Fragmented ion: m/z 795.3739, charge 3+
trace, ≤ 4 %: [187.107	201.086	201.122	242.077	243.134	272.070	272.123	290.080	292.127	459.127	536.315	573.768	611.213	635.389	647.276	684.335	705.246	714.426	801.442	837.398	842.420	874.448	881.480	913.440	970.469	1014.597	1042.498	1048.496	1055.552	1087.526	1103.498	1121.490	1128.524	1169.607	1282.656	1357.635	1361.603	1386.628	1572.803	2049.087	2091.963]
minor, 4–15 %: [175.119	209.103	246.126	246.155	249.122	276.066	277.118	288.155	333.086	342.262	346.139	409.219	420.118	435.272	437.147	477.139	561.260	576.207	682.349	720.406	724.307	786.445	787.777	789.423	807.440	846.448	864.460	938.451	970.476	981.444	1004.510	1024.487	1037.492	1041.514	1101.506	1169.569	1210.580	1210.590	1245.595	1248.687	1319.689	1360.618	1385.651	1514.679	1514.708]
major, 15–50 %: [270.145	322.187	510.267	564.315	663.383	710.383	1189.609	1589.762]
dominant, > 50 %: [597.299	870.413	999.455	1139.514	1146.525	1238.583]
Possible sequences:
#1 AHILEVGSGC[+57.0215]DVFEC[+57.0215]ISTYAR 0.99
PTMs: carbamidomethylation on C10 and carbamidomethylation on C15
Molecular formula: C102H158N28O34S2
Error: +2.6 ppm
Intensity explained: 71%
Cleavages seen: 19 of 20
Observed mass: 2383.100 Da
Order taken from the database: A1-H2
Peaks accounted for:
175.119	y1
201.122	internal IS
209.103	b2
243.134	internal LE
246.155	y2
249.122	internal FE-CO
272.070	internal EC[+57.0215]-H2O
276.066	internal C[+57.0215]D
277.118	internal FE
290.080	internal EC[+57.0215]
322.187	b3
333.086	internal GC[+57.0215]D
409.219	y3
420.118	internal SGC[+57.0215]D
435.272	b4
437.147	internal FEC[+57.0215]
510.267	y4
536.315	a5
561.260	b11-H2O²⁺
564.315	b5
573.768	y9²⁺
597.299	y5
635.389	a6
663.383	b6
710.383	y6
720.406	b7
789.423	b8-H2O
807.440	b8
846.448	b9-H2O
864.460	b9
870.413	y7
981.444	y8-H2O
999.455	y8
1024.487	b10
1128.524	y9-H2O
1139.514	b11
1146.525	y9
1210.590	a12
1238.583	b12
1245.595	y10
1360.618	y11
1385.651	b13

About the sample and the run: The sample comes from Arabidopsis thaliana. Proximity labeling (TurboID) was used to identify proteins near the glutaredoxin-like protein ROXY9/CEPD in Arabidopsis roots, to understand how CEPDs activate nitrogen starvation response genes through TGA1/TGA4 transcription factors. Roots from UBQ10:HA2-TurboID-ROXY9 lines (cepd quadruple mutant background) and a UBQ10:HA2-TurboID control line, grown under full-nutrition or full-to-low nitrogen transfer regimes, were biotin-labeled in 4 independent experiments. The sample: strain: Col-0; material: root; treatment: biotin 150 µM, 1 h; extract: streptavidin pull-down of biotinylated proteins. Cleavage enzyme: trypsin. The mass spectrometer was Q Exactive HF. Multiply charged fragments may be listed at their singly charged m/z, since the data were charge-deconvoluted.